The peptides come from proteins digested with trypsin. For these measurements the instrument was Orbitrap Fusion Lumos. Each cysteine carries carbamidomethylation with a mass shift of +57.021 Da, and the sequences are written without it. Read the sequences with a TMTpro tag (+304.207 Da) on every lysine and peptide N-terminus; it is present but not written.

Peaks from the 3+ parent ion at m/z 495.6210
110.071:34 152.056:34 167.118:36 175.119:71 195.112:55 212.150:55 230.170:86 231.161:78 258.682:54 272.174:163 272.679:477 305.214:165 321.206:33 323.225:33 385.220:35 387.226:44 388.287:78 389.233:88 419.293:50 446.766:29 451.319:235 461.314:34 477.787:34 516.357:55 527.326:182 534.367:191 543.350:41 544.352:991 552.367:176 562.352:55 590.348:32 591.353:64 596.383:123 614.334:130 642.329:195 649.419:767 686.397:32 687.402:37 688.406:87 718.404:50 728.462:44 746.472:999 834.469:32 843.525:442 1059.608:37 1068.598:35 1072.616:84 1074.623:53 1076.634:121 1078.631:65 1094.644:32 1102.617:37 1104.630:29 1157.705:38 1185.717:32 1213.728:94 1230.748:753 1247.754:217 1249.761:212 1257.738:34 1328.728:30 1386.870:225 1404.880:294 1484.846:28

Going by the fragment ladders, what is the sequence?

Neutral mass 1483.841 Da (precursor m/z 495.6210, 3+).

y series, reading in from the C-terminus, initial value water plus a proton (19.018):
y1 451.319: +432.301 = K(+304.21)
y2 552.367: +101.048 = T
y3 649.419: +97.052 = P
y4 746.472: +97.053 = P
y5 843.525: +97.053 = P
Last y -> MH+ (whole peptide): 641.32 = a gap (residues unknown)

b ions, from the N-terminus, starting at a proton (1.007):
b1 461.314: +460.307 = R with the terminal +304.21
b2 642.329: +181.015 = T(+79.97)

RT[+79.9663]PPPTK matches; calculated mass 1483.841 Da.

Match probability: 0.99
Peak annotations:
| m/z | ion |
|---|---|
| 746.472 | y4 |
| 544.352 | b2-H3PO4 |
| 649.419 | y3 |
| 272.679 | b2-H3PO4 2+ |
| 843.525 | y5 |
| 451.319 | y1 |
| 642.329 | b2 |
| 552.367 | y2 |
| 305.214 | tag ion |
| 614.334 | a2 |
| 231.161 | b1 2+ |
| 195.112 | internal PP |
| 728.462 | y4-H2O |
| 167.118 | internal PP-CO |
| 461.314 | b1 |
| 321.206 | b3-H3PO4 2+ |
| 1484.846 | precursor |